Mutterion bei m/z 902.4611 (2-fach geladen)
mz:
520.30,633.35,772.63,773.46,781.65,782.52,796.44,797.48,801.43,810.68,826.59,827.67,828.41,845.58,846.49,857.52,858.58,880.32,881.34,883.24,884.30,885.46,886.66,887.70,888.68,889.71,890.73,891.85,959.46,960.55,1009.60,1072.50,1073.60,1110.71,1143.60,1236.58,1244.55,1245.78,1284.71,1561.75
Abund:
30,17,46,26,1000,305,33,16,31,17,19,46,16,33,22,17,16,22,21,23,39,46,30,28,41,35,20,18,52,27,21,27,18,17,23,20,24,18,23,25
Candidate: LEPGYTAIYYITQGSK - near certain, 99%
Theoretical neutral mass: 1802.9091 Da
Explained intensity: 58%
Neutral mass: 1802.908 Da
Stretches of unproven order: L1-E2, P3-Y5, T6-A7, Y10-I11, T12-K16
Fragment assignments: y5 at 520.30, y14²⁺ at 781.65, y7 at 796.44, y7+i at 797.48, b8 at 845.58, b8+i at 846.49, y8 at 959.46, y8+i at 960.55, y9 at 1072.50, y9+i at 1073.60, y11 at 1244.55, b11 at 1284.71, y14 at 1561.75

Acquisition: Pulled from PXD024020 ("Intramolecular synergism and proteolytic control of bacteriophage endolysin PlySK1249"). Organisms in this study: Streptococcus agalactiae FSL S3-026 and Streptococcus dysgalactiae subsp. equisimilis SK1249. Enzyme: trypsin. The fragment scans are low resolution (about ±0.5 m/z).